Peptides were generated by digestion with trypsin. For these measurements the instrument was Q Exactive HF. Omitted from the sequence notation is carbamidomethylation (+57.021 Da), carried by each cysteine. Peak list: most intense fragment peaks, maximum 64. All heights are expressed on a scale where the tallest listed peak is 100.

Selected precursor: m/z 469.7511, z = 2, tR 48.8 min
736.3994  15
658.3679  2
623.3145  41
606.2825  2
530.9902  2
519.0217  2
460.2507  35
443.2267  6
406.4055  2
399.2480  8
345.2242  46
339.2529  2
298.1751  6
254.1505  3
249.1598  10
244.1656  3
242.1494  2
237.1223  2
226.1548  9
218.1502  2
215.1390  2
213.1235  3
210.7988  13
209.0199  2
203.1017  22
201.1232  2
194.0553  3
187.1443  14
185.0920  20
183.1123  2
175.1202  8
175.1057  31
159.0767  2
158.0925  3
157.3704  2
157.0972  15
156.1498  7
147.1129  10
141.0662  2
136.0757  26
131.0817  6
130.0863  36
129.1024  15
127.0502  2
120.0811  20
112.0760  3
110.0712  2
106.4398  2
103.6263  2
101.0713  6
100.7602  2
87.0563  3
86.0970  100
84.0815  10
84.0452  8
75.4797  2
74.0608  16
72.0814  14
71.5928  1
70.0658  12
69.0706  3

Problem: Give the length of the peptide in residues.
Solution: 8 residues.

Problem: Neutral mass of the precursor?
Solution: Using (m/z − 1.00728) × 2, the mass is 937.488 Da.

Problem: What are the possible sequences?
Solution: TTIYN(deam)GLR (0.99)

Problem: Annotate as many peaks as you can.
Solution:
175.1202 y1
345.2242 y3
460.2507 y4
623.3145 y5
736.3994 y6
203.1017 b2
158.0925 y1-NH3
443.2267 y4-NH3
606.2825 y5-NH3
185.0920 b2-H2O
298.1751 b3-H2O
74.0608 a1
175.1057 a2
187.1443 int. TI-CO
215.1390 int. TI
86.0970 L/I immonium
136.0757 Y immonium